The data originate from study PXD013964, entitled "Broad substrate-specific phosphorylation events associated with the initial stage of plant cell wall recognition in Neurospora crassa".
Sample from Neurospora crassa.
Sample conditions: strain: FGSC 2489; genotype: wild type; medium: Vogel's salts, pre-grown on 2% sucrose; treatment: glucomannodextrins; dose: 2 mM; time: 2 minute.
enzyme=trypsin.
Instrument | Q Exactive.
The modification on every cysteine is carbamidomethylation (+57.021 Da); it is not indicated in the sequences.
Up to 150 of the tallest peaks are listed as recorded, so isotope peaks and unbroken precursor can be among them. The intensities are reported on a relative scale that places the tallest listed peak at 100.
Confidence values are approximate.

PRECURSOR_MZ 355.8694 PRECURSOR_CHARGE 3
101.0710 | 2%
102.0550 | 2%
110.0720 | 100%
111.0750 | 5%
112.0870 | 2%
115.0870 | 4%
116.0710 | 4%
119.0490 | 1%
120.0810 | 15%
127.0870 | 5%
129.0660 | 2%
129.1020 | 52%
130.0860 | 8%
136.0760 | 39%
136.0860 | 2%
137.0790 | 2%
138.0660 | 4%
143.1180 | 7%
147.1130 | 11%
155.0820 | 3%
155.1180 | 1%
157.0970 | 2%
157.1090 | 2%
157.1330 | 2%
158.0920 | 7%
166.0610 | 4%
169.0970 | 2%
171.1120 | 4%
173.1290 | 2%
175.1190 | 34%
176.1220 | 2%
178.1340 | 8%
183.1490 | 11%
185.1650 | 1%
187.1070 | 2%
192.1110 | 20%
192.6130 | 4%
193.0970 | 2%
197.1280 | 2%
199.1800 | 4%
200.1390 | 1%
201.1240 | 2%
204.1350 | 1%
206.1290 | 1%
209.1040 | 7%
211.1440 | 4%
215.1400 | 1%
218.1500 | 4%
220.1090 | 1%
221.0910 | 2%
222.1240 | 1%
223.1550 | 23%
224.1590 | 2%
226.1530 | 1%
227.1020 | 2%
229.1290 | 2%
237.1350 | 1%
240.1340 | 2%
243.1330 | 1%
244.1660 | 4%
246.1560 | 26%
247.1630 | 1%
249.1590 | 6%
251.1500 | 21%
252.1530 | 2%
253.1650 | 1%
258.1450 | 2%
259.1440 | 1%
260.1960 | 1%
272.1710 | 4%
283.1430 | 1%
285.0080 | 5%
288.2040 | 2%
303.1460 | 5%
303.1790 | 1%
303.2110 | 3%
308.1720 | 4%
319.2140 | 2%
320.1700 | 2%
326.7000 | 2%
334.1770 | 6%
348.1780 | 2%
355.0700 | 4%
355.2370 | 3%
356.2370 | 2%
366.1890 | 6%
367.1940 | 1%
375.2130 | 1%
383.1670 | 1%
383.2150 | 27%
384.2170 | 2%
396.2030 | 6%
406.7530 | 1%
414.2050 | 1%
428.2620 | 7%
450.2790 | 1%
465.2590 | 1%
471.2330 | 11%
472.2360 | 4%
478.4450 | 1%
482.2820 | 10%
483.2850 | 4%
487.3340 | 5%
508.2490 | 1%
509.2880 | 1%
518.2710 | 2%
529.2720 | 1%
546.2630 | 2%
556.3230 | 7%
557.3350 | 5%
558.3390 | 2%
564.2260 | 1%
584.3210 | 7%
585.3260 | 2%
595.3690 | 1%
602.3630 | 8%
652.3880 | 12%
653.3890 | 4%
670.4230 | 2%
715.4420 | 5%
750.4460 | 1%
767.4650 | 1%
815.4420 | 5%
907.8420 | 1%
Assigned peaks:
y1 +R: 175.1190
y2 +A: 246.1560
y3 +H: 383.2150
y3 2+: 192.1110
y4 +V: 482.2820
y5 +L: 595.3690
y6 +G: 652.3880
y6 2+: 326.7000
b2 +HL: 251.1500
b4 +YG: 471.2330
b5 +L: 584.3210
y1-H2O: 157.1090
y1-NH3: 158.0920
y2-NH3: 229.1290
y3-NH3: 366.1890
y4-NH3: 465.2590
b3-H2O: 396.2030
a2: 223.1550
a5: 556.3230
internal GL-CO: 143.1180
internal GL: 171.1120
internal YG-CO: 193.0970
internal HA: 209.1040
internal YG: 221.0910
internal VH: 237.1350
internal VHA: 308.1720
internal LYG: 334.1770
imm H: 110.0720
imm R-NH3: 112.0870
imm Y: 136.0760
imm H iso1: 111.0750
imm Y iso1: 137.0790
y1 iso1: 176.1220
y3 2+ iso1: 192.6130
a2 iso1: 224.1590
b2 iso1: 252.1530
y3-NH3 iso1: 367.1940
y3 iso1: 384.2170
b4 iso1: 472.2360
y4 iso1: 483.2850
b5 iso1: 585.3260
y6 iso1: 653.3890
ID: HLYGLVHAR
ID confidence: secure
Next best: n/a
Modifications: none; Chemical formula: C49H76N16O11; Monoisotopic mass: 1064.5879 Da; Mass error: -1.5 ppm; Explained intensity: 60%; Backbone bonds with an ion: 7 of 8; Organism: Neurospora crassa; Order not fixed by the main ion series: H1-L2